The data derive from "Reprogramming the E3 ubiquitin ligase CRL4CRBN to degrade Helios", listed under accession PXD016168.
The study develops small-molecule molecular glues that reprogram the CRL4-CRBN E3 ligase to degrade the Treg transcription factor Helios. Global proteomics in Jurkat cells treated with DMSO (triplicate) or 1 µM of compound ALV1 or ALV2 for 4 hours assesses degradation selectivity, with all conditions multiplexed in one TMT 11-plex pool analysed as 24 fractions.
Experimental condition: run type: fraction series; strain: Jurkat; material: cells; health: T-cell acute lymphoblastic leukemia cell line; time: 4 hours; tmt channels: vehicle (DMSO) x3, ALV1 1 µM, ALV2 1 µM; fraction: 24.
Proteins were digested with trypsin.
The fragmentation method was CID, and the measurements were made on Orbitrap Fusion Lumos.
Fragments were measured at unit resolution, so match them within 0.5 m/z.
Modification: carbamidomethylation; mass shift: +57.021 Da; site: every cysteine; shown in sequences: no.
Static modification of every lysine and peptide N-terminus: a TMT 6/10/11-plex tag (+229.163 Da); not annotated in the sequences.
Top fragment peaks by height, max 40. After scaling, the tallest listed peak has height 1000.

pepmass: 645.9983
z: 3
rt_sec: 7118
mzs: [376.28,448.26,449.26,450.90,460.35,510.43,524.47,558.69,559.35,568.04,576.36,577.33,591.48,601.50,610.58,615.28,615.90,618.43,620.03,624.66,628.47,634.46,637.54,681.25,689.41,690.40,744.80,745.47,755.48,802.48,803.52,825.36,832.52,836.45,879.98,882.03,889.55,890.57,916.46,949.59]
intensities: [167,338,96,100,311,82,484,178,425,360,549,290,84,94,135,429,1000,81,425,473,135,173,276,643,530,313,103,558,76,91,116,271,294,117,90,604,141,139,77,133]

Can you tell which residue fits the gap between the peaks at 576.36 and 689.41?
Observed difference: 113.05. Matching residue: leucine or isoleucine (L/I). Residue mass: 113.08.

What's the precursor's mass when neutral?
1934.973 Da, i.e. (m/z − 1.00728) × 3.

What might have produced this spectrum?
1) HSAETYESLLQCLR, probability 0.99

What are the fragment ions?
b10²⁺ at 681.25, y4 at 576.36, y5 at 689.41, b7²⁺ at 524.47, b9²⁺ at 624.66, b8²⁺ at 568.04, y3 at 448.26, y5 isotope at 690.40, b12²⁺ at 825.36, y7 at 889.55, b11²⁺ at 744.80, y3 isotope at 449.26, y6 at 802.48, y9²⁺ at 591.48, b5 at 755.48